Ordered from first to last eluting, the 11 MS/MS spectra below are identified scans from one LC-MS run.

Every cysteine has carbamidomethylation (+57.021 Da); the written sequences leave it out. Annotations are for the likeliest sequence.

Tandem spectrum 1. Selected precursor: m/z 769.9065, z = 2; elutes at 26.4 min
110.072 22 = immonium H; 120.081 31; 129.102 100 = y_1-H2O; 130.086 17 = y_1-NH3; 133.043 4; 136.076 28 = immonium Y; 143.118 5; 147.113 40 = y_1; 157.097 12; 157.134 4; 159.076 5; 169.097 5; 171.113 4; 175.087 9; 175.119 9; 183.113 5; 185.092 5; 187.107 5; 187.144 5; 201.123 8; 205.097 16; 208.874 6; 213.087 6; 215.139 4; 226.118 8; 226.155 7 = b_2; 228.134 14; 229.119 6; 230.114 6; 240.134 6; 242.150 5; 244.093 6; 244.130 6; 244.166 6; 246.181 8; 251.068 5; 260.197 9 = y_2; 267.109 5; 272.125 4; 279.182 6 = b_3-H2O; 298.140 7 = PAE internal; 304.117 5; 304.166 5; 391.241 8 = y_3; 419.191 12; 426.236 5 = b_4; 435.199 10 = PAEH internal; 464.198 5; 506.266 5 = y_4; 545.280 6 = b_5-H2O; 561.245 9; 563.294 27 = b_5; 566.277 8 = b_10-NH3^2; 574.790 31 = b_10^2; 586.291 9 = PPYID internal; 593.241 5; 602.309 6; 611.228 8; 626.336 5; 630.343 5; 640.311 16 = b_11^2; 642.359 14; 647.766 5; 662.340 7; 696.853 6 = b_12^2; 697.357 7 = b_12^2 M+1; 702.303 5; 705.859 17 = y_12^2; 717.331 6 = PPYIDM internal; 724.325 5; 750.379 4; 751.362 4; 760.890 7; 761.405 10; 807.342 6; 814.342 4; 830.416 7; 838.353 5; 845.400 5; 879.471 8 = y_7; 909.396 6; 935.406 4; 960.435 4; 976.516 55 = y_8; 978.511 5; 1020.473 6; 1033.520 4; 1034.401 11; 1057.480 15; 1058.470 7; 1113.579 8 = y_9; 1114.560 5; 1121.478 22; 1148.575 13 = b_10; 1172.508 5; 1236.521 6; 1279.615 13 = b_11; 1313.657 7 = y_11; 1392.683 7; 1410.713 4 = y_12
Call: KPAEHPPYIDMIK, 99%
Precursor mass error: +1.4 ppm

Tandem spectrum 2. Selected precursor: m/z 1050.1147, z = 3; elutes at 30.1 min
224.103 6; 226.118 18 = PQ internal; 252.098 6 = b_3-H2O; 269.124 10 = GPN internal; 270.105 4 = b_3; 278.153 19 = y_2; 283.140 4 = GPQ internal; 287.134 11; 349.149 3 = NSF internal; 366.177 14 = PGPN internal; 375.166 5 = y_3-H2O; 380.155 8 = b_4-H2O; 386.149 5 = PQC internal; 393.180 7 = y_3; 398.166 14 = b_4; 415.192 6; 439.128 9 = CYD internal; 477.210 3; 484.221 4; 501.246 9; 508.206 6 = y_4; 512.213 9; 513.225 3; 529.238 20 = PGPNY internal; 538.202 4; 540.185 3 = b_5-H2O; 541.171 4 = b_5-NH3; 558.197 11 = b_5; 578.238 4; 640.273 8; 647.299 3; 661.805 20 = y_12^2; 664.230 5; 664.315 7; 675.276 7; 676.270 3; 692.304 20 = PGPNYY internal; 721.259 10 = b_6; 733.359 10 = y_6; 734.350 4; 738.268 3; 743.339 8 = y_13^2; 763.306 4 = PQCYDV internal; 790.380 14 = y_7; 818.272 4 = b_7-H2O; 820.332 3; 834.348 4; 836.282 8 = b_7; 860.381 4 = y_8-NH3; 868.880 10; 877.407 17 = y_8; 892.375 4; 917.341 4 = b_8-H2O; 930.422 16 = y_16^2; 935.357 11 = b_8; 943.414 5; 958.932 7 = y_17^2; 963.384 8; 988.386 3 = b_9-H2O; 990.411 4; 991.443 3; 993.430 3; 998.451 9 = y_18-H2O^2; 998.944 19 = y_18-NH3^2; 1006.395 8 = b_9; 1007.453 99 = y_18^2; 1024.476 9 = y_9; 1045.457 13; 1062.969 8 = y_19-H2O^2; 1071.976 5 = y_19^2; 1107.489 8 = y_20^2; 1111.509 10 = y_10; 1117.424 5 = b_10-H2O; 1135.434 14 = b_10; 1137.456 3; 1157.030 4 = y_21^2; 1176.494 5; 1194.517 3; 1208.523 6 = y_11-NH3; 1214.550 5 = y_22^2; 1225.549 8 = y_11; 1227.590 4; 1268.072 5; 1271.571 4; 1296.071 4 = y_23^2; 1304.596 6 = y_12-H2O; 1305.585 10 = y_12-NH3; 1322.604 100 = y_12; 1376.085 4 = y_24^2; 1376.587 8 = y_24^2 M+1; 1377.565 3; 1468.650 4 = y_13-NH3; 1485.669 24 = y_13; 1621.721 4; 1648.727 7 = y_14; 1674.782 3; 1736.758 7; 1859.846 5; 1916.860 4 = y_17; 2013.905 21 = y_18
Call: DGPQCYDVAEPGPNYYPNSFSGPKDDMK, 99%
Precursor mass error: -0.1 ppm

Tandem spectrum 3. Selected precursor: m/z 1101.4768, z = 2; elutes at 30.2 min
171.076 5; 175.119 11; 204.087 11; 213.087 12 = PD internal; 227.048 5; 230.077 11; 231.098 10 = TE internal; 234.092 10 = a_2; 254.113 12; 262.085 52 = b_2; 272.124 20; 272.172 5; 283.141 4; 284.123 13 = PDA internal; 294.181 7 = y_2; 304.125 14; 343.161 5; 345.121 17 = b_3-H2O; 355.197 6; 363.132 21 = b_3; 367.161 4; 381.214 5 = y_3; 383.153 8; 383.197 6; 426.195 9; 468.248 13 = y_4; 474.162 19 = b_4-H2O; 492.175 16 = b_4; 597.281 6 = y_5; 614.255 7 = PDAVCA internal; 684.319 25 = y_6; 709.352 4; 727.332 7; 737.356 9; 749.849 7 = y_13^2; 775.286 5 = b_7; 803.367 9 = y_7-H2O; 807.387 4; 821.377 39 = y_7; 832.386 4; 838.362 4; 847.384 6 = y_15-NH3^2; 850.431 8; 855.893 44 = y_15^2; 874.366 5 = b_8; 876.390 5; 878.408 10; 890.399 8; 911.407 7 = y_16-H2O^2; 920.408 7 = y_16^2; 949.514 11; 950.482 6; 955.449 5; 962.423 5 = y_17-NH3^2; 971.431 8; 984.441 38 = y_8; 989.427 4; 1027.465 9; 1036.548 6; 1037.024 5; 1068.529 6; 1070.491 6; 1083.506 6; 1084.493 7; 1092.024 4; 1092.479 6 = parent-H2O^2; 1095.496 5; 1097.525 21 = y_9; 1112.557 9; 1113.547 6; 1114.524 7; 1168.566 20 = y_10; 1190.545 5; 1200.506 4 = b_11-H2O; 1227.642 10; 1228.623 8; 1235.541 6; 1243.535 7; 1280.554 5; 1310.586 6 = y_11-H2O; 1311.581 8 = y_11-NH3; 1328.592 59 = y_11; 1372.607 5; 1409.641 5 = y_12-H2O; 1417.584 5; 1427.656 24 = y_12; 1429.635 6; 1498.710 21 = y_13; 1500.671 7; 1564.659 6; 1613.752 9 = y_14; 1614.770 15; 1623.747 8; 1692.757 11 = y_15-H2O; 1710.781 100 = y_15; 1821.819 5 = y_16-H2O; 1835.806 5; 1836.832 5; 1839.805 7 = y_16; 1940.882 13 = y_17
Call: TCTEPDAVCALYHSESSFK, 99%
Precursor mass error: -0.7 ppm

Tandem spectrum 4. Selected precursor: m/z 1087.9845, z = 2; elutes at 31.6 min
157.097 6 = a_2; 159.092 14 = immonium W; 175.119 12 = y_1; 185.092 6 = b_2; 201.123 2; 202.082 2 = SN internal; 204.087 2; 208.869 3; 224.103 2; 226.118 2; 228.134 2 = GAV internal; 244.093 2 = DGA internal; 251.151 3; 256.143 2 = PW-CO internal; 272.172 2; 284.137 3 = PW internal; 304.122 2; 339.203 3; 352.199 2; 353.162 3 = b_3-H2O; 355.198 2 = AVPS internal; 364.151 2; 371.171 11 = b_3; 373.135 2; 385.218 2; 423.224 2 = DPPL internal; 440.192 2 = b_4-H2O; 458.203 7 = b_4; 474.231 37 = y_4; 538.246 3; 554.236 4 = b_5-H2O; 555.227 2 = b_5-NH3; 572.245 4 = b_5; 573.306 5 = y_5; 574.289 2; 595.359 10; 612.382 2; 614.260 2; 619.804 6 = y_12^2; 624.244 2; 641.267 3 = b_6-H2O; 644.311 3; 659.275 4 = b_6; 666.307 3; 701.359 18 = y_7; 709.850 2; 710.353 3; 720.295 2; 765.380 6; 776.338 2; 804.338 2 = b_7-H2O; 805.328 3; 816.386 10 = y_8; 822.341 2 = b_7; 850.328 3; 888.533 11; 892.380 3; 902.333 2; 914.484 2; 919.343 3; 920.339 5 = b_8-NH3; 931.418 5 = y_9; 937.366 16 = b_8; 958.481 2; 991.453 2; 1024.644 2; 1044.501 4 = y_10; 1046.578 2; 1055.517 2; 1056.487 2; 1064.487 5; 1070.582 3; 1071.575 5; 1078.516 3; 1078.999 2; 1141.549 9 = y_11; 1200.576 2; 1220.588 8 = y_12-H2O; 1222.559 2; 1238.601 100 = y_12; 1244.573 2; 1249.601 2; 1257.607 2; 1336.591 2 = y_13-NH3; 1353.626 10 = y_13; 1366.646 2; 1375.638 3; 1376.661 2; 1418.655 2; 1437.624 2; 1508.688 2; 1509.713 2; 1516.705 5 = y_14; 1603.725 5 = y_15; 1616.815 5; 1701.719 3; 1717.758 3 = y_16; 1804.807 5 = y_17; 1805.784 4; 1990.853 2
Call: SPWSNSYDPPLDDGAVPSDR, 99%
Precursor mass error: -0.4 ppm

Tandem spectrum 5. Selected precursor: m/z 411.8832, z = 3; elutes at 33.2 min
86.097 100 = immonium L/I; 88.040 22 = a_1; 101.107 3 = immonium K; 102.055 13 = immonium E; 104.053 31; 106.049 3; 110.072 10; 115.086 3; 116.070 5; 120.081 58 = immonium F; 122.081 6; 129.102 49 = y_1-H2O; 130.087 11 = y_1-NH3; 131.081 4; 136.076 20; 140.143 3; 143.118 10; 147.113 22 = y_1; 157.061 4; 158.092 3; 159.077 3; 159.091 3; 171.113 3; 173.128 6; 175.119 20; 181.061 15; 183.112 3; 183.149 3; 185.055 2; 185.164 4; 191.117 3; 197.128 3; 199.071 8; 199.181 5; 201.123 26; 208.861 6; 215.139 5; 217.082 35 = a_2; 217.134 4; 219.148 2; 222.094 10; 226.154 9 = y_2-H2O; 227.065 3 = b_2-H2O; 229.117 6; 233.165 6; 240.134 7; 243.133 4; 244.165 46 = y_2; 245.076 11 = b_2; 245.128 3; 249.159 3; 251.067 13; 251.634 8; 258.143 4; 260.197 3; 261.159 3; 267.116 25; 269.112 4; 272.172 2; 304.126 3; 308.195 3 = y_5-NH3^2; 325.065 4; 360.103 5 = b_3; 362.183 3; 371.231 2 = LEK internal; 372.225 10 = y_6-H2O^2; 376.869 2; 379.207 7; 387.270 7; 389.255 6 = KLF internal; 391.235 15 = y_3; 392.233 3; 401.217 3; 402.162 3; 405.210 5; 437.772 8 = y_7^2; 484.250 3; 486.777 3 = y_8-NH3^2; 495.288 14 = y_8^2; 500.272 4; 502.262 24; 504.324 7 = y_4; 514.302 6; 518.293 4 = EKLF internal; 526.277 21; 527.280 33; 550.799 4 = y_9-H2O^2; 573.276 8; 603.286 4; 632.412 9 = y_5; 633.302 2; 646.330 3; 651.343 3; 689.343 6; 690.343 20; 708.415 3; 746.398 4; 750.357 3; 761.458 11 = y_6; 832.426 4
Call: DEDLEKLFPK, 99%
Precursor mass error: -0.9 ppm

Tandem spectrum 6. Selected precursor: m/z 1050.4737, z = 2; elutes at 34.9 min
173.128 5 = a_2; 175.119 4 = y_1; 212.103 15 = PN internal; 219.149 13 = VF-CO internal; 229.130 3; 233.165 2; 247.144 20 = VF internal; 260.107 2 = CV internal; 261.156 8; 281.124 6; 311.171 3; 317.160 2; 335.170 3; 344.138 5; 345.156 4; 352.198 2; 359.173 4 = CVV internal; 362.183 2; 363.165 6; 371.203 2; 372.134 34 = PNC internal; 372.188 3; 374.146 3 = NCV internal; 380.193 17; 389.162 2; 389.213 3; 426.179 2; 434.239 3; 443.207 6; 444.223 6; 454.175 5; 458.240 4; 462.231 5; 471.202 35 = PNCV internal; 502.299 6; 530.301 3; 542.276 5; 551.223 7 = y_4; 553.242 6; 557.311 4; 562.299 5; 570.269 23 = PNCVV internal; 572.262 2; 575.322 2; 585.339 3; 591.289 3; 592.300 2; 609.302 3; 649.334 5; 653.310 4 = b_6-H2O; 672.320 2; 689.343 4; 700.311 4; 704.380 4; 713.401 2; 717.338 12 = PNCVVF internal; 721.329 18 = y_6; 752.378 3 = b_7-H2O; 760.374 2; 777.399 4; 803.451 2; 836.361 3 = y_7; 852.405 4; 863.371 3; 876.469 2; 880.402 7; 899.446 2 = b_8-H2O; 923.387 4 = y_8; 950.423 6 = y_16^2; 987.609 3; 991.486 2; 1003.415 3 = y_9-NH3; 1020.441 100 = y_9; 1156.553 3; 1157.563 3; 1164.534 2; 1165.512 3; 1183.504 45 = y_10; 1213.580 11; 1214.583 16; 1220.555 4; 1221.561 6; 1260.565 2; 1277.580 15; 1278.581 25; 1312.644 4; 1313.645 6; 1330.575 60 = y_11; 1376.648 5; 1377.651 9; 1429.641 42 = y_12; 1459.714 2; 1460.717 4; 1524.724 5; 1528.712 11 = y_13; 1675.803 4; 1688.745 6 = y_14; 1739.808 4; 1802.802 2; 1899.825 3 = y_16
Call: SIPNCVVFYPSDAVSCER, 90%
Precursor mass error: -5.9 ppm

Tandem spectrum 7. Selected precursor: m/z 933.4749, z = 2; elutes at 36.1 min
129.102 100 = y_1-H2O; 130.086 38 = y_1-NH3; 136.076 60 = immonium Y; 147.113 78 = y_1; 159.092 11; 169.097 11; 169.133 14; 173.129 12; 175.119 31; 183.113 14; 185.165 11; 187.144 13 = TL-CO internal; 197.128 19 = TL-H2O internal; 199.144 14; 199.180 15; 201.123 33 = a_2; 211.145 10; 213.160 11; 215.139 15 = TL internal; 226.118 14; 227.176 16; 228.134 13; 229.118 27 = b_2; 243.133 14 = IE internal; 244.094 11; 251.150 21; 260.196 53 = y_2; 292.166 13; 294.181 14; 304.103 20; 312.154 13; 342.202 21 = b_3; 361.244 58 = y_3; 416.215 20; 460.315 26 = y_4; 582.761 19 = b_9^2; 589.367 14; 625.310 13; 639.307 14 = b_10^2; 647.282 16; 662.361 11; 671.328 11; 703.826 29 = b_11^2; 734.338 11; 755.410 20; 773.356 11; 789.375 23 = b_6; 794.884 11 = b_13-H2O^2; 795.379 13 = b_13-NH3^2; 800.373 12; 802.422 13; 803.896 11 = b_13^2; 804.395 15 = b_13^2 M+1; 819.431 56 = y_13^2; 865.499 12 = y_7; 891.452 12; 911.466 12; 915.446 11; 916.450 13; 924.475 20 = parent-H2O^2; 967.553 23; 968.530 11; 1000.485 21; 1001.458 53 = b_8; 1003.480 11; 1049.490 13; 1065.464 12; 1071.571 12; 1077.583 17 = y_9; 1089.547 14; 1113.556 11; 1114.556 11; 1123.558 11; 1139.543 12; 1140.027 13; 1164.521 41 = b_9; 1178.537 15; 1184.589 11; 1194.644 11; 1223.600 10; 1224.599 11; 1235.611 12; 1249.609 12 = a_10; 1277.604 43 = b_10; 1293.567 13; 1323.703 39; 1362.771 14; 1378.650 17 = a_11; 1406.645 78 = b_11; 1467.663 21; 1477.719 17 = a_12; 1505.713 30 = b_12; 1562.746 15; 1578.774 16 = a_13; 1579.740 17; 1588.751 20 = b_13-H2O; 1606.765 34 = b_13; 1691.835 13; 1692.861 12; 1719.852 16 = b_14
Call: IDIMCRPDYIEVTLK, 99%
Precursor mass error: -4.0 ppm

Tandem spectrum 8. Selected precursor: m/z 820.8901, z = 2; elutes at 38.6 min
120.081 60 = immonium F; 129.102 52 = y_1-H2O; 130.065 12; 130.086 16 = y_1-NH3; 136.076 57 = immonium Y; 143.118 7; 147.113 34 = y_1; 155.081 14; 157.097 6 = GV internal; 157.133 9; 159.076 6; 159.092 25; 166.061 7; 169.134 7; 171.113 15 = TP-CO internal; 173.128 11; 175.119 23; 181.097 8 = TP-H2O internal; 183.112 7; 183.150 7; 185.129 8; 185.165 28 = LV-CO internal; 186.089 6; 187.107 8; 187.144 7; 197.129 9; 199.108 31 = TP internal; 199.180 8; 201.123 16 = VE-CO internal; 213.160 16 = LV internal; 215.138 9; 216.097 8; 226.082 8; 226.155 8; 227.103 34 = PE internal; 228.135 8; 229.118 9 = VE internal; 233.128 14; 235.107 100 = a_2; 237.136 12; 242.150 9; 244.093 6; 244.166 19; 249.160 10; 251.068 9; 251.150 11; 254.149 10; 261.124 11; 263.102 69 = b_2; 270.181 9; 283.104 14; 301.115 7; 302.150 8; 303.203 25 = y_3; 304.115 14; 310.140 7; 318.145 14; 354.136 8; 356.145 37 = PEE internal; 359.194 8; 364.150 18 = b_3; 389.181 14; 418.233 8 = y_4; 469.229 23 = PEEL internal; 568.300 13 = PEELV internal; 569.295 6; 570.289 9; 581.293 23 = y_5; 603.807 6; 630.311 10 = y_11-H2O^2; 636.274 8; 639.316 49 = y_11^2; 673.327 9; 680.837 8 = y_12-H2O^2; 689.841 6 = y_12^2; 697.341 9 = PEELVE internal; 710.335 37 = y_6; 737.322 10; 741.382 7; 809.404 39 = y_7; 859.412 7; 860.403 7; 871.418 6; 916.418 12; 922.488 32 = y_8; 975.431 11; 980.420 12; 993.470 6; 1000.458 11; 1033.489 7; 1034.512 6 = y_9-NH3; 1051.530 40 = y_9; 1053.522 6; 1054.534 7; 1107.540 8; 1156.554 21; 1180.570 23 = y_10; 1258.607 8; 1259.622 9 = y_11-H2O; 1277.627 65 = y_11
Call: DFTPEELVEYDGVK, 99%
Precursor mass error: +2.4 ppm

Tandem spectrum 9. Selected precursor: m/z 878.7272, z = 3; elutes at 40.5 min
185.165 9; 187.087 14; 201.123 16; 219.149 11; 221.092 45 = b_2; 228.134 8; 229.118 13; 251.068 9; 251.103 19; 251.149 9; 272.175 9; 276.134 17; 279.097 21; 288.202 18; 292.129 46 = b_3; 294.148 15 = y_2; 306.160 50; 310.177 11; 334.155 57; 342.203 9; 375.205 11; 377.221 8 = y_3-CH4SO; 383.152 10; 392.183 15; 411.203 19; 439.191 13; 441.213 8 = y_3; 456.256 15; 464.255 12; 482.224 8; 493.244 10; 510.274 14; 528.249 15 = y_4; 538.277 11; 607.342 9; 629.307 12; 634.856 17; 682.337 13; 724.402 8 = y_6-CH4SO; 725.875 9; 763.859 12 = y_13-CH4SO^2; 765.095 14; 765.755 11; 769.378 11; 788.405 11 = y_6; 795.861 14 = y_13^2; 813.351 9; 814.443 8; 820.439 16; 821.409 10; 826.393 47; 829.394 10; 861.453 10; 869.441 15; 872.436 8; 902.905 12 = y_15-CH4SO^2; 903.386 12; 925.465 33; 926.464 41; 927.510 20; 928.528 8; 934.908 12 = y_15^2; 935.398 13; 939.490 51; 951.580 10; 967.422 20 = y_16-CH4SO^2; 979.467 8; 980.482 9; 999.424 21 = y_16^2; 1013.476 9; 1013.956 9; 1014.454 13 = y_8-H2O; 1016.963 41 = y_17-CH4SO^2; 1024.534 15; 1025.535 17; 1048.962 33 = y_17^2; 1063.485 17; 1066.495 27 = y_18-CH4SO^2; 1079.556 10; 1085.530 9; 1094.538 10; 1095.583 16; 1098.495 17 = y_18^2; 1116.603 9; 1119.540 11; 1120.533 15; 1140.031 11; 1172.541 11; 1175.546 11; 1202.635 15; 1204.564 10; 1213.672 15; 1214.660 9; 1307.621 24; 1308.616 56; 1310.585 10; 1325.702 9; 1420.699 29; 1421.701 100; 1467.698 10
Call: YGAFVVEYDGDRTEEDFLSFM(ox)K, 99%
Precursor mass error: -1.3 ppm

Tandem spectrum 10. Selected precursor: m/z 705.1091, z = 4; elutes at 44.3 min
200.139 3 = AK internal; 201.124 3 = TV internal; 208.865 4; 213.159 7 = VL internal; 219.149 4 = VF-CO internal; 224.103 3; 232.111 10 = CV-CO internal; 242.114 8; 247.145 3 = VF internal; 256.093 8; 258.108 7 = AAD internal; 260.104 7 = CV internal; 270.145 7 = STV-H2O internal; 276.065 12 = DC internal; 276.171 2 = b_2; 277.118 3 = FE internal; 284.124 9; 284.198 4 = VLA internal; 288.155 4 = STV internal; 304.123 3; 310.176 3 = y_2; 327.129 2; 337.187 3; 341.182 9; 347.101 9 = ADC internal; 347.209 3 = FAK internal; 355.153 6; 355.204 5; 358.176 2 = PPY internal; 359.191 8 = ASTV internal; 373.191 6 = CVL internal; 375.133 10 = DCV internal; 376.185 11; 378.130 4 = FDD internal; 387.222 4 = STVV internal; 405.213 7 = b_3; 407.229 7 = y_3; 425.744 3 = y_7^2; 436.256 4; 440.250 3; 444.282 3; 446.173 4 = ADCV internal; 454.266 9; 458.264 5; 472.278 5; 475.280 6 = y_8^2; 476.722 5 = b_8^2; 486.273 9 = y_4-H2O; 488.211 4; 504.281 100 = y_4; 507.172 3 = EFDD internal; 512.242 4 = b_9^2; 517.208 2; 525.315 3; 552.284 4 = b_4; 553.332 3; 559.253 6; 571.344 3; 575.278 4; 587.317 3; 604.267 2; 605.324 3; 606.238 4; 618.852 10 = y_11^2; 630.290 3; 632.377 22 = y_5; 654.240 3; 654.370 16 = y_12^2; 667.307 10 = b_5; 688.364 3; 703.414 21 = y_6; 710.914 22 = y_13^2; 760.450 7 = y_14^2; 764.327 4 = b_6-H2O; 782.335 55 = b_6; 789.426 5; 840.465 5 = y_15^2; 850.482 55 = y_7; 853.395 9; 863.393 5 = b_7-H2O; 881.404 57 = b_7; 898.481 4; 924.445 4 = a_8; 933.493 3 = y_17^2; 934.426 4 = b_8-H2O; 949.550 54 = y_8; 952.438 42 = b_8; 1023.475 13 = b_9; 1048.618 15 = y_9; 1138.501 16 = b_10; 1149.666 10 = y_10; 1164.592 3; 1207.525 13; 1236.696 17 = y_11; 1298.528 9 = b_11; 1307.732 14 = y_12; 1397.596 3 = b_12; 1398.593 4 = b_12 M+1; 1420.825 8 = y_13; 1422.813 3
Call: KFEFDDVAADCVLASTVVFAKPPYK, 99%
Precursor mass error: -0.8 ppm

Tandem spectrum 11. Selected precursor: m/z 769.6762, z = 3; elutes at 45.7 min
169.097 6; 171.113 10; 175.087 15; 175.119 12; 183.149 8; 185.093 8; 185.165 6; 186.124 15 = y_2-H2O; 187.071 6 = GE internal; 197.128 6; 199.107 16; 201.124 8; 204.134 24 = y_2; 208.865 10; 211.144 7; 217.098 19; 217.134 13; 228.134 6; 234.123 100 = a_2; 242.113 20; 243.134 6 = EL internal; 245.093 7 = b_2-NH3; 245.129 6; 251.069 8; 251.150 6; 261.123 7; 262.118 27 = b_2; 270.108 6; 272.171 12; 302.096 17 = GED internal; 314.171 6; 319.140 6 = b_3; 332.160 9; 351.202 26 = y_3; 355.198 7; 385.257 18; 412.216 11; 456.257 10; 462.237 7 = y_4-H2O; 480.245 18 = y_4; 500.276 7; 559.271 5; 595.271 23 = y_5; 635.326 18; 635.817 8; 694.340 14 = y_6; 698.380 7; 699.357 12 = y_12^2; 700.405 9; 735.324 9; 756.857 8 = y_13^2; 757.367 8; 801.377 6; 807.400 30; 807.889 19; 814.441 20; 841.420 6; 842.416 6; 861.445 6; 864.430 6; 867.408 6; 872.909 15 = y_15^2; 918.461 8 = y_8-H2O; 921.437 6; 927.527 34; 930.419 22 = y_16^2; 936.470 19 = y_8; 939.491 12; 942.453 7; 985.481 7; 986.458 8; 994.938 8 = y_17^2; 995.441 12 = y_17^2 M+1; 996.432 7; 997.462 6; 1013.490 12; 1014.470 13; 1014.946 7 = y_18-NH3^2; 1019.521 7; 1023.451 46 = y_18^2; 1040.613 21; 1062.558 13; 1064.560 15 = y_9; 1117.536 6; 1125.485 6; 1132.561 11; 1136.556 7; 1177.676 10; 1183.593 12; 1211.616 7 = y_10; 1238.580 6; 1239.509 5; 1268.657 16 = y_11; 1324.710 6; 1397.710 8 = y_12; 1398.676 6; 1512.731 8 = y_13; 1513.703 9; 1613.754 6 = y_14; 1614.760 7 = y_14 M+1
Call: NFGEDMTDEGFKELVDEFGK, 99%
Precursor mass error: +0.8 ppm

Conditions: The sample material stems from Pocillopora acuta. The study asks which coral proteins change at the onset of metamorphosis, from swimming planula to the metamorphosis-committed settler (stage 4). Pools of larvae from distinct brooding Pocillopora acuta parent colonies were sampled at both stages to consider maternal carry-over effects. Conditions of this sample: material: whole larvae (pool of 10); time: stage 4 settler. The proteins had been digested by trypsin. Instrument and fragmentation method: Q Exactive HF, HCD.